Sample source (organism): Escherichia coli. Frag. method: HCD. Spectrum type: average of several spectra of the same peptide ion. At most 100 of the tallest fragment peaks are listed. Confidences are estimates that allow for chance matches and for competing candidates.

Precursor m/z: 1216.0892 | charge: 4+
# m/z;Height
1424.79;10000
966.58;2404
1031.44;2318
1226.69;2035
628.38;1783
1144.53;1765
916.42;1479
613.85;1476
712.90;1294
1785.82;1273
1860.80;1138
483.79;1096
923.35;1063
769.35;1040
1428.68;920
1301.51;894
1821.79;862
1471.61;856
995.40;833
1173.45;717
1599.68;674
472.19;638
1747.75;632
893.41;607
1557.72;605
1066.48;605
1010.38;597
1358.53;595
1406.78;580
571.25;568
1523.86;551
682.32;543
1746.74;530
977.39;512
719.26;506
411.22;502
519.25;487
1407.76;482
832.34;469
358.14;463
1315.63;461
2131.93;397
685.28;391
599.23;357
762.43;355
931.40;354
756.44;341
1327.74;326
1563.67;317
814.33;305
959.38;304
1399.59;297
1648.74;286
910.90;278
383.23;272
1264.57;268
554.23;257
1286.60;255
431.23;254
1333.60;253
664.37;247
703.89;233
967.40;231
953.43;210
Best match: FM[Oxidation]STAMFYPC[Carbamidomethyl]NYGYINHTLSLDGDPVDVLVPTPYPLQPGSVIR
Confidence: 0.75
Alternative assignments: FMSTAM[Oxidation]FYPC[Carbamidomethyl]NYGYINHTLSLDGDPVDVLVPTPYPLQPGSVIR, 0.15
The doubt is over which residue is modified.
Labelled peaks for the first candidate:
ion	m/z
PVDV internal	411.22
y9++	483.79
b5	554.23
y11++	613.85
y6	628.38
y12++	664.37
b6	685.28
y13-H2O++	703.89
y13++	712.90
y7	756.44
y14++	762.43
b7-H2O	814.33
b7	832.34
b8-CH4SO	931.40
y9	966.58
a8	967.40
b8-H2O	977.39
b8	995.40
y11	1226.69
y12	1327.74
b24-NH3++	1399.59
y13-H2O	1406.78
y13-NH3	1407.76
y13	1424.79
y14	1523.86
b27++	1563.67